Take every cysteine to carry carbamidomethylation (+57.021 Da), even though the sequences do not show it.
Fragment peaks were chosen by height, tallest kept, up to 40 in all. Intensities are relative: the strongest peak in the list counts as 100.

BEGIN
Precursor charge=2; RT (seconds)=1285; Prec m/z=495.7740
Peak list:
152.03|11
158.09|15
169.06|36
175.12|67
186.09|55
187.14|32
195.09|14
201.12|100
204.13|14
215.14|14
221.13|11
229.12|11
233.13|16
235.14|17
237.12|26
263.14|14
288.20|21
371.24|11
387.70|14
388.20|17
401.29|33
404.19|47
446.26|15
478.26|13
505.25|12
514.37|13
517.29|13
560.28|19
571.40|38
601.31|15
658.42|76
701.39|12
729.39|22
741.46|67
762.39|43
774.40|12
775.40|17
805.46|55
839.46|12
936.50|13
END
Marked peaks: y1 +R = 175.12 | y2 +I = 288.20 | y3 +L = 401.29 | y4 +I = 514.37 | y5 +G = 571.40 | y6 +S = 658.42 | y7 +M[+15.9949] = 805.46 | b2 +GQ = 186.09 | y7-CH4SO = 741.46 | b2-NH3 = 169.06 | a2 = 158.09
Proposed peptide: GQM[+15.9949]SGILIR (0.99)
PTMs: oxidation on M3; Mass error: +0.7 ppm; Matched intensity: 45%; Backbone bonds with an ion: 7 of 8; Precursor neutral mass: 989.533 Da

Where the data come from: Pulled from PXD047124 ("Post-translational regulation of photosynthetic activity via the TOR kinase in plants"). The sample is from Nicotiana benthamiana. Protease for the digest: trypsin. Fragmentation by HCD; spectra measured on Q Exactive.